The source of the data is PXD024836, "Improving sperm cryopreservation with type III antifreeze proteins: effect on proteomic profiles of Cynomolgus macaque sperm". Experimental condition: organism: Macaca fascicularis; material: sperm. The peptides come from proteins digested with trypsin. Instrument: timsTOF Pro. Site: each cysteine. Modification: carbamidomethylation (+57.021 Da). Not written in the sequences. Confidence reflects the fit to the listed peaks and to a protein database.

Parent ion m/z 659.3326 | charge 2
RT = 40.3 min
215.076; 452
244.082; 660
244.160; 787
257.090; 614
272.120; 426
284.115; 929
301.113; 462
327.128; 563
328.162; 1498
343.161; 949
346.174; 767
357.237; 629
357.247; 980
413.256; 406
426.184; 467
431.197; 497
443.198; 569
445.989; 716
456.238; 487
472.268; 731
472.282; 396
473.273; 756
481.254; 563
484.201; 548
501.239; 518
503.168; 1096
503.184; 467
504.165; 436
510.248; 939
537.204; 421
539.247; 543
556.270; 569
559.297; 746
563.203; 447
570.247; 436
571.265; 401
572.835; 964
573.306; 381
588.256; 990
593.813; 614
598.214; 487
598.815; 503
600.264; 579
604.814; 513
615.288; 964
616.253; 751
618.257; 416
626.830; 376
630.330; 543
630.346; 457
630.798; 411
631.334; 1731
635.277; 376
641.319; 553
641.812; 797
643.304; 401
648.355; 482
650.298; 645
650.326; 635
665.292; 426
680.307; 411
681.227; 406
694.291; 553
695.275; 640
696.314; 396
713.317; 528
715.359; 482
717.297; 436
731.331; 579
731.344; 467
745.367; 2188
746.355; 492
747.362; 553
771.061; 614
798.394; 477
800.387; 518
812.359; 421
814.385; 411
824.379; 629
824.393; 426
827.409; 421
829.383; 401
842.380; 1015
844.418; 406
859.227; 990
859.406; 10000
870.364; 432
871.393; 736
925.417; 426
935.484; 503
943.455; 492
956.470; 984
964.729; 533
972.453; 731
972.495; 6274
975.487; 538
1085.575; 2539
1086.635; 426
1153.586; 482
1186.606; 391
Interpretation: MTLLNDASDLPK, 99%
Mods: none; Bonds covered: 10 of 11; Precursor neutral mass: 1316.651 Da; Peptide ends: one end was not made by the enzyme; Stretches of unproven order: P11-K12
Assigned peaks: y2 (244.160) | internal NDA (301.113) | b3-18 (328.162) | internal LND (343.161) | b3 (346.174) | y3 (357.247) | y4 (472.282) | b5-17 (556.270) | y5 (559.297) | b5 (573.306) | y11^2 (593.813) | y6 (630.346) | parent-18^2 (650.326) | y7 (745.367) | b8-17 (829.383) | y8-17 (842.380) | y8 (859.406) | y9 (972.495) | y10 (1085.575) | y11 (1186.606)